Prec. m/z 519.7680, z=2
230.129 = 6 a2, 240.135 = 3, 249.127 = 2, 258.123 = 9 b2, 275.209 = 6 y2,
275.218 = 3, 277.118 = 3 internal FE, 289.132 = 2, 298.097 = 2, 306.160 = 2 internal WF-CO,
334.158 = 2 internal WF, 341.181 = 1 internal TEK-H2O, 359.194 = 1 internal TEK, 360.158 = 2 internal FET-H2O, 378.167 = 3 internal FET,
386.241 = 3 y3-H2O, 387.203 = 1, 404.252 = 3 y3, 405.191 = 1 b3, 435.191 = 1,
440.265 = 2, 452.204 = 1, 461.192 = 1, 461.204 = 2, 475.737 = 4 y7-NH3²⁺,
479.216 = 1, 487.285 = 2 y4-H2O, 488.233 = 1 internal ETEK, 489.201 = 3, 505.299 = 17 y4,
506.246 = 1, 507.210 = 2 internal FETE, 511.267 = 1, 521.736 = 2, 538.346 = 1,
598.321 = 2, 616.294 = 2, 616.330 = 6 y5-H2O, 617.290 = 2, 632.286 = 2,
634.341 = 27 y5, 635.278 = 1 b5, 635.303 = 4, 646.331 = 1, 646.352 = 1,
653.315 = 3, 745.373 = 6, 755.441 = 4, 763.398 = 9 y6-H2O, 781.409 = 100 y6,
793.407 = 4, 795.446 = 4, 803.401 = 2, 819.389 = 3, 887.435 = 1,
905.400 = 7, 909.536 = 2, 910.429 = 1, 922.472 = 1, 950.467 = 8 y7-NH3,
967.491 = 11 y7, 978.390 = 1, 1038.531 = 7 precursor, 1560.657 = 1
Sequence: AWFETEKK
Reliability: near certain
Modifications: none | Order not fixed by the main ion series: none

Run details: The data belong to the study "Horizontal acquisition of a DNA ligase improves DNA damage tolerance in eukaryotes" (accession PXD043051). Species: Adineta vaga. Protein digestion was performed with trypsin. The data come from timsTOF Pro.